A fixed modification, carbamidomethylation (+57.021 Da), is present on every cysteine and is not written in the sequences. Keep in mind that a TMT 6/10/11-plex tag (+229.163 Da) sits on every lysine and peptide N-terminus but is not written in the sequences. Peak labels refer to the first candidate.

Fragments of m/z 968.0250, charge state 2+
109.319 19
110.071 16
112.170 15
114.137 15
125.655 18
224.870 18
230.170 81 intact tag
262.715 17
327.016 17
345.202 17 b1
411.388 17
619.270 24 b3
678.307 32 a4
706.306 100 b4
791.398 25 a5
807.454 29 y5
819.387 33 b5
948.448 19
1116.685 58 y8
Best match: DCNSIPLVLGTCK 0.90
Formula: C77[13C]8H145N19[15N]2O25S2
Monoisotopic mass: 1934.0371 Da
Intensity explained: 70%
Bonds covered: 5 of 12
From protein: Ephrin type-A receptor 3 (EPHA3, P29320)
Protein positions: 105-117
Protein's organism: Homo sapiens

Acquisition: Organism(s): Homo sapiens. The sample: material: lysate mix of HEK293, K-562, HepG2 cells and placenta; method: kinobeads pull-down, TMT labelled. enzyme=trypsin.